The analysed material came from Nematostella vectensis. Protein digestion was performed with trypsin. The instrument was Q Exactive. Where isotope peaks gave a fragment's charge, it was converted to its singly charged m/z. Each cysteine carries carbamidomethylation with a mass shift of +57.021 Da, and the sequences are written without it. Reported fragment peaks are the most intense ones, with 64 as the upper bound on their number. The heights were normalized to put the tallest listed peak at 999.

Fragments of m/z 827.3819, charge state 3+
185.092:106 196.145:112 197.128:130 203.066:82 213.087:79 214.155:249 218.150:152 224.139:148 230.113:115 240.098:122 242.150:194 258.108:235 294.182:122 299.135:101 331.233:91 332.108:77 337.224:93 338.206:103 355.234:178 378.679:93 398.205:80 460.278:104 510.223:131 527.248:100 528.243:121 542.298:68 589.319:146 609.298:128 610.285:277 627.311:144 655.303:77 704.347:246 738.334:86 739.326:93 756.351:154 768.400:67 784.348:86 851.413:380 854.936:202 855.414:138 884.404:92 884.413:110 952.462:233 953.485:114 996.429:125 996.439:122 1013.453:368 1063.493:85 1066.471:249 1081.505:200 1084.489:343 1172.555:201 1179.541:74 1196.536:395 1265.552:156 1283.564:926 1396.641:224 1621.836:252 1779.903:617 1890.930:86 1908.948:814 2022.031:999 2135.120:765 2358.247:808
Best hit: QTPSNVEQEAISDETFDEEIAK
Posterior probability: 99%
Chemical formula: C104H162N26O44 | Monoisotopic mass: 2479.1238 Da | Precursor error: +0.0 ppm | Share of listed intensity explained: 49% | Bonds covered: 17 of 21 | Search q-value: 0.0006 | From protein: Nuclear autoantigenic sperm protein (NEMVEDRAFT_v1g245662, A7SJG6) | Taxon: Nematostella vectensis | Observed mass: 2479.124 Da | Stretches of unproven order: Q1-T2, P3-N5, A21-K22
Peak assignments: {"y11": 1283.56, "y10": 1196.54, "y7": 851.41, "b9": 1013.45, "b10": 1084.49, "b6-17": 610.29, "b10-18": 1066.47, "y6": 704.35, "internal EQ": 258.11, "y8": 952.46, "y12": 1396.64, "y9": 1081.51, "y11-18": 1265.55, "b7": 756.35, "y2": 218.15, "y5": 589.32, "b6": 627.31, "b6-18": 609.30, "b9-17": 996.43, "internal EQ-18": 240.10, "b5": 528.24, "b2": 230.11, "b8": 884.41, "internal PS": 185.09, "y4": 460.28, "internal PSN": 299.14, "internal PSNVE": 527.25, "b7-17": 739.33, "y3": 331.23, "b7-18": 738.33, "y9-18": 1063.49, "internal SD": 203.07, "internal PSNV": 398.21, "b2-17": 213.09, "internal SDE": 332.11, "internal PSNVEQ": 655.30}